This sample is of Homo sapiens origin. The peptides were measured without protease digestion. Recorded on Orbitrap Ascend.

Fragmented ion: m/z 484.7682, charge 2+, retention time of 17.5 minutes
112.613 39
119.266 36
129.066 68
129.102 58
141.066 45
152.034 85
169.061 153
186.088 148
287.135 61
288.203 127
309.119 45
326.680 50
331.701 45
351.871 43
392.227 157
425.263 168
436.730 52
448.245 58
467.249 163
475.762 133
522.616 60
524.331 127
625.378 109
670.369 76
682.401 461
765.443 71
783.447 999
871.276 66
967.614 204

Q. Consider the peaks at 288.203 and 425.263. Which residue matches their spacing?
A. The spacing comes out at 137.060. That corresponds to histidine (H), residue mass 137.059.

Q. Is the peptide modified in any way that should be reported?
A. No, nothing to report.

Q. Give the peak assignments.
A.
783.45	y7
682.40	y6
425.26	y3
392.23	y7++
169.06	b2-NH3
186.09	b2
475.76	prec-H2O++
524.33	y4
288.20	y2
625.38	y5
765.44	y7-H2O
287.14	b3

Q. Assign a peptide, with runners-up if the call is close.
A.
- GQTGTVHRI - 0.99